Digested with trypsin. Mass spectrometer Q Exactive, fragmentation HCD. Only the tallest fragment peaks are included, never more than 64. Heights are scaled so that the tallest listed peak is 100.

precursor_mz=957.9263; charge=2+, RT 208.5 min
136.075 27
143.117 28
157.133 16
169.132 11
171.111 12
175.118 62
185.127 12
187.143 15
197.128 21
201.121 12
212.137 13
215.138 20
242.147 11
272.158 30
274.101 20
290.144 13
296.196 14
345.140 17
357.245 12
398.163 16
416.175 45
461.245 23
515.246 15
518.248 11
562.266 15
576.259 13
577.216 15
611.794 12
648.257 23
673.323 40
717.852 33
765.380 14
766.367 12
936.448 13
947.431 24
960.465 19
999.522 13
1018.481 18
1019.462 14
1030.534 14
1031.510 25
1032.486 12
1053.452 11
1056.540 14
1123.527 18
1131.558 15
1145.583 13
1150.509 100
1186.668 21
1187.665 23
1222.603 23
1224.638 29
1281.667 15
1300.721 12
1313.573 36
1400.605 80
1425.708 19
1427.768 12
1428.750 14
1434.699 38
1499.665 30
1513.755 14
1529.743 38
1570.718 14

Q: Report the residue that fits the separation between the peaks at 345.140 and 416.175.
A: The spacing comes out at 71.035. That corresponds to alanine (A), residue mass 71.037.

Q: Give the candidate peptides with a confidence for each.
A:
  SDAAAVSYPSFWDDLDR, probability 0.99

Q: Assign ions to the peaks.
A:
* 136.075 = immonium Y
* 175.118 = y1
* 242.147 = internal AAV
* 274.101 = b3
* 290.144 = y2
* 345.140 = b4
* 398.163 = b5-H2O
* 416.175 = b5
* 515.246 = b6
* 518.248 = y4
* 1053.452 = y8
* 1150.509 = y9
* 1313.573 = y10
* 1400.605 = y11
* 1499.665 = y12
* 1570.718 = y13

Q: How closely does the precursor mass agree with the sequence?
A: The expected m/z is 957.9289, making the error -2.7 ppm.

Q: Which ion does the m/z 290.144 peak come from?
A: m/z 290.144 = y2; the last 2 residues (DR), charge 1+.

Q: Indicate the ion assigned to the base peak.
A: m/z 1150.509 = y9; the last 9 residues (PSFWDDLDR), charge 1+.

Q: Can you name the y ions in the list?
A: y1, y2, y4, y8, y9, y10, y11, y12 and y13.